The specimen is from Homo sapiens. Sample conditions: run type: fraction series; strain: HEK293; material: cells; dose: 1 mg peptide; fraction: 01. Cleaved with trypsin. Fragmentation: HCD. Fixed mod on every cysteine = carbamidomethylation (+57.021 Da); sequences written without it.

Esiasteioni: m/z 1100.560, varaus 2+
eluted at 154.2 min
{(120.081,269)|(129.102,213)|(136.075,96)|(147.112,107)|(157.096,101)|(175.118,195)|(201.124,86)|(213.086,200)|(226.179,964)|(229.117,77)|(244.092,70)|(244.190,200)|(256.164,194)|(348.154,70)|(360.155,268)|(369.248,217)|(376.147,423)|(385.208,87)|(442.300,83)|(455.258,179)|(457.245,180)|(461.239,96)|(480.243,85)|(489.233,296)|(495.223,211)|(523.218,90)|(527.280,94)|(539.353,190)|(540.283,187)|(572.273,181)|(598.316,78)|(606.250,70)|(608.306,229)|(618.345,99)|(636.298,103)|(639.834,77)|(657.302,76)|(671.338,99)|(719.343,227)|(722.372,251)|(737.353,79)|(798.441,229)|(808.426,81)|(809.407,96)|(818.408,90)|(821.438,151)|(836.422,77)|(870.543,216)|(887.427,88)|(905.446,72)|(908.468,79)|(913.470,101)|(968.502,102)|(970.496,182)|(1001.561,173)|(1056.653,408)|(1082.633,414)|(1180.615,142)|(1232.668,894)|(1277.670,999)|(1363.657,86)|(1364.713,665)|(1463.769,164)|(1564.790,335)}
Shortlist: {"FPDYLTVSPPIGDLQ[Deamidated]VFYK": 0.99}
Elemental formula: C107H154N20O30 | Backbone bonds with an ion: 12 of 18 | From protein: Arginine--tRNA ligase, cytoplasmic (RARS1, P54136) | Residues: 256-274 | Protein's organism: Homo sapiens | Precursor neutral mass: 2199.105 Da
Peak assignments: 147.112 [y1]; 457.245 [y3]; 798.441 [y6]; 913.470 [y7]; 970.496 [y8]; 1180.615 [y10]; 1277.670 [y11]; 1364.713 [y12]; 1463.769 [y13]; 360.155 [b3]; 523.218 [b4]; 636.298 [b5]; 737.353 [b6]; 836.422 [b7]; 129.102 [y1-H2O]; 719.343 [b6-H2O]; 818.408 [b7-H2O]; 905.446 [b8-H2O]; 495.223 [a4]; 608.306 [a5]; 808.426 [a7]; 385.208 [int. TVSP]; 480.243 [int. PPIGD]; 489.233 [int. PDYL]; 120.081 [Imm-F]; 136.075 [Imm-Y]